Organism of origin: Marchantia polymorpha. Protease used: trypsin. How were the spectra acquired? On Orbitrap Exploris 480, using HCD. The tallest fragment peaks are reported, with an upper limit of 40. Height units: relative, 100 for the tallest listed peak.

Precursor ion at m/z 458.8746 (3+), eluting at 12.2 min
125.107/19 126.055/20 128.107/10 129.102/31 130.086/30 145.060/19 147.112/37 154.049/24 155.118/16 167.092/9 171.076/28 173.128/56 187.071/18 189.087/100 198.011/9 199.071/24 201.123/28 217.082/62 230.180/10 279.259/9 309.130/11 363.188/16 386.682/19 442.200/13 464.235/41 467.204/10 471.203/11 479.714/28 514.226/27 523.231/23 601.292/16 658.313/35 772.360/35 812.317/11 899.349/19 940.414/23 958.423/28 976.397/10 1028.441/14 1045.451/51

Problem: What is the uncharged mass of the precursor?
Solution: M = (m/z − 1.00728) × 3 = 1373.602 Da.

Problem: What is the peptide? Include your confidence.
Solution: LSESGENGHTSEK
Confidence in the match: 0.99

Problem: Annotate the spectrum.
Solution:
- 189.087: TS internal
- 217.082: SE internal
- 173.128: a2
- 1045.451: y10
- 464.235: y4
- 147.112: y1
- 772.360: y7
- 658.313: y6
- 129.102: y1-H2O
- 130.086: y1-NH3
- 958.423: y9
- 201.123: b2
- 171.076: TS-H2O internal
- 479.714: y9²⁺
- 514.226: y10-H2O²⁺
- 199.071: SE-H2O internal
- 940.414: y9-H2O
- 523.231: y10²⁺
- 145.060: SG internal
- 386.682: y7²⁺
- 187.071: GE internal
- 363.188: y3
- 601.292: y5
- 442.200: y8-H2O²⁺
- 471.203: y9-NH3²⁺
- 309.130: NGH internal

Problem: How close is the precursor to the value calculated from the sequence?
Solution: The calculated m/z equals 458.8759; accordingly, the error equals -2.9 ppm.